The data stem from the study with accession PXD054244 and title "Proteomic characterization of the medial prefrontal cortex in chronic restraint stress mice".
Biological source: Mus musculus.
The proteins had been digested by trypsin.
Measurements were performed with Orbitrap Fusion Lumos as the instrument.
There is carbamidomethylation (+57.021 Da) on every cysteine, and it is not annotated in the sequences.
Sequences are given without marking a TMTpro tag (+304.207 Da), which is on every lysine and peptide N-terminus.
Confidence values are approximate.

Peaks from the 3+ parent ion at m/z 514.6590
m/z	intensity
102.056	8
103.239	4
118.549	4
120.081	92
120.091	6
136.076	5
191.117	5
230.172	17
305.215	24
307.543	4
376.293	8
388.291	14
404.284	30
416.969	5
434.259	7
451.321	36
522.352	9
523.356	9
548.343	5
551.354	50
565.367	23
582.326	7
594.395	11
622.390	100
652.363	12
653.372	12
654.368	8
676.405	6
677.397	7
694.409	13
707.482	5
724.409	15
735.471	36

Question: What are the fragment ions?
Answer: y1 +K = 451.321 | y2 +N = 565.367 | y3 +E = 694.409 | b1 +V = 404.284 | b2 +F = 551.354 | b3 +A = 622.390 | b4 +I = 735.471 | y2-NH3 = 548.343 | a1 = 376.293 | a2 = 523.356 | a3 = 594.395 | a4 = 707.482 | imm(E) = 102.056 | imm(F) = 120.081 | intact tag = 305.215

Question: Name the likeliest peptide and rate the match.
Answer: VFAILENK
How sure: 0.99

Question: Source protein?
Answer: Tenascin (Tnc, Q80YX1), residues 692 to 699.

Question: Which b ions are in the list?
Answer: b1, b2, b3 and b4.

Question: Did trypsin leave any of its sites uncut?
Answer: Count: 0.